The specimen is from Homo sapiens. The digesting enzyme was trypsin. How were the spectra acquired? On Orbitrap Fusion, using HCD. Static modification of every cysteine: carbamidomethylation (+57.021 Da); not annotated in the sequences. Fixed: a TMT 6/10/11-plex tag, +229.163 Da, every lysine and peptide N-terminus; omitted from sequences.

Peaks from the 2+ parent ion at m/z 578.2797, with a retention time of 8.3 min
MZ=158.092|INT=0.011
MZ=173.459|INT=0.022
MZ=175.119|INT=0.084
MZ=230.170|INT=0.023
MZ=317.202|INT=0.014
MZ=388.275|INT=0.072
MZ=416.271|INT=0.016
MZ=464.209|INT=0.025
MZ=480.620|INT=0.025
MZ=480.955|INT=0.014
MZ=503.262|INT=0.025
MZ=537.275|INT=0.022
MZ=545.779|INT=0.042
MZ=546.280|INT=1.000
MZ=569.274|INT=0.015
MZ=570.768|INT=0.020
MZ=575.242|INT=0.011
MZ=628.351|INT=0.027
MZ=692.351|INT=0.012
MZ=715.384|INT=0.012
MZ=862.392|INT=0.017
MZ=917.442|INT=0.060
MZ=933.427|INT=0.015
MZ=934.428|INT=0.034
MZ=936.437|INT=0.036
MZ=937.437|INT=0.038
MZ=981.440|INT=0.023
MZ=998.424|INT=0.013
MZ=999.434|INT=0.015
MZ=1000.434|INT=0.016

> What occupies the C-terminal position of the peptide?
R, arginine.

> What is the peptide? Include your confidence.
SVM[+15.9949]ESSDR
Probability correct: 0.99

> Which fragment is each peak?
158.09 [y(1)-NH3], 175.12 [y(1)], 230.17 [cleaved tag], 317.20 [b(1)], 388.28 [a(2)], 416.27 [b(2)], 464.21 [y(4)], 546.28 [parent-CH4SO++], 569.27 [parent-H2O++], 575.24 [y(5)-H2O], 628.35 [b(4)-CH4SO], 692.35 [b(4)], 715.38 [b(5)-CH4SO], 917.44 [b(7)-CH4SO], 981.44 [b(7)]

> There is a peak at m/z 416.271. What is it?
What appears at m/z 416.271 is b(2), namely the first 2 residues (SV), charge 1+.